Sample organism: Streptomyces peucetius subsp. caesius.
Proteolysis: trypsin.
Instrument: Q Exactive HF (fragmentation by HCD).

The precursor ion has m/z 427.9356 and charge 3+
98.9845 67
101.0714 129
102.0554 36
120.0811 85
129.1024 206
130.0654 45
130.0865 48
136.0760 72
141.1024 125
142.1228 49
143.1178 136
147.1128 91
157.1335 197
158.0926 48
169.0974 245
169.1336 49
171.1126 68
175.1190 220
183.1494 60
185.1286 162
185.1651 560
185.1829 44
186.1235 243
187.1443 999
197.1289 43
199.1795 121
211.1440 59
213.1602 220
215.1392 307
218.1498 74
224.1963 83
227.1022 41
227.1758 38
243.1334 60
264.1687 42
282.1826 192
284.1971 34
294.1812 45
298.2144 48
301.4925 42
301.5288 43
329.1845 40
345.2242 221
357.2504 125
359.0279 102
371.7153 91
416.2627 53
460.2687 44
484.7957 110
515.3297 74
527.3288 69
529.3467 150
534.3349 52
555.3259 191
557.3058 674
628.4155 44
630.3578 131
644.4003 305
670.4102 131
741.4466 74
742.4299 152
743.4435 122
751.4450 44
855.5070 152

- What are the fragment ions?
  {"175.1190": "y1", "345.2242": "y3", "557.3058": "y5", "742.4299": "y6", "371.7153": "y6++", "855.5070": "y7", "484.7957": "y8++", "534.3349": "y9++", "215.1392": "b2", "158.0926": "y1-NH3", "197.1289": "b2-H2O", "187.1443": "a2"}

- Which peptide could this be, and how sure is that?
  #1 TLVLLK(cam)PDAVR, 90%

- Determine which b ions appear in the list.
  b2.

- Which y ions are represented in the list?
  y1, y3, y5, y6, y7, y8 and y9.